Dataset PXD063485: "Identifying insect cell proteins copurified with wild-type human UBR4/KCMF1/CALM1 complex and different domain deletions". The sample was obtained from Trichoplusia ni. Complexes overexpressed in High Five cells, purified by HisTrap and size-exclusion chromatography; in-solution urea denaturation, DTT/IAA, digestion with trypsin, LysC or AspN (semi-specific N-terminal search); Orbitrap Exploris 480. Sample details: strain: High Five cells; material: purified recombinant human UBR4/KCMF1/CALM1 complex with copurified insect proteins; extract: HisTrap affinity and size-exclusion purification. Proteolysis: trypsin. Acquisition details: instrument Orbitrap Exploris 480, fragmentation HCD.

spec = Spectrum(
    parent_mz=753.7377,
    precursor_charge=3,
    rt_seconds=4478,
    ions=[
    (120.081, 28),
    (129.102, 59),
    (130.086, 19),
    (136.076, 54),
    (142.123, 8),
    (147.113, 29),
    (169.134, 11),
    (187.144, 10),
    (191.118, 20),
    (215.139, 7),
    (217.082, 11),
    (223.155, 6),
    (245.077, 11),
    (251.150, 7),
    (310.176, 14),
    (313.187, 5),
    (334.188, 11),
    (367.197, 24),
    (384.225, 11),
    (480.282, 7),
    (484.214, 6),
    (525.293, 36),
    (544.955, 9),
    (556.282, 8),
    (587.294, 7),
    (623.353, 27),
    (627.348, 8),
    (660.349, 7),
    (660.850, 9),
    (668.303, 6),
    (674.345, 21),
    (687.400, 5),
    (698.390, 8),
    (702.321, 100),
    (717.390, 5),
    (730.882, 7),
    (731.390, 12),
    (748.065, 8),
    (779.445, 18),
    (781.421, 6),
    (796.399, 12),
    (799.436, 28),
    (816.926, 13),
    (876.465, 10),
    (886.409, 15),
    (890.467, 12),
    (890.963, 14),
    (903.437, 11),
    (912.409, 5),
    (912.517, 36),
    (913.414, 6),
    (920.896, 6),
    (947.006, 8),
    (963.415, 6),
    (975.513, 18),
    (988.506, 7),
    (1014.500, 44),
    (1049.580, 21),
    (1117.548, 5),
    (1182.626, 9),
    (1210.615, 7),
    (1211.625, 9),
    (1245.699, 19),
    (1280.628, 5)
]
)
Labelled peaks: y1 at 147.113, y2 at 310.176, y3 at 367.197, y4 at 480.282, y5 at 627.348, y6 at 698.390, y7 at 799.436, y8 at 912.517, y9 at 1049.580, y9++ at 525.293, y11 at 1245.699, y11++ at 623.353, y12++ at 687.400, y14++ at 779.445, b5 at 587.294, b6 at 702.321, b8 at 886.409, b9 at 1014.500, b10++ at 556.282, b11 at 1210.615, b12++ at 674.345, b13++ at 730.882, b15++ at 816.926, b16++ at 890.467, b17++ at 947.006, b18++ at 975.513, y1-H2O at 129.102, y1-NH3 at 130.086, a2 at 191.118, a11 at 1182.626, precursor-NH3+++ at 748.065, internal LT-CO at 187.144, internal LT at 215.139, internal HL-CO at 223.155, internal HL at 251.150, internal PSK at 313.187, internal PVH at 334.188, internal PRDD at 484.214, internal PRDDPS at 668.303, F immonium at 120.081, Y immonium at 136.076, b16++ isotope at 890.963, b11 isotope at 1211.625
Interpretation: AFPRDDPSKPVHLTAFIGYK, firm
Mods: none
Precursor error: +2.9 ppm
Explained intensity: 83%
From protein: 60S ribosomal protein L3 (LOC113506956, A0A7E5WYP5)
Location: 31-50
Species: Trichoplusia ni
Order not shown by the fragments: A1-D5, P7-S8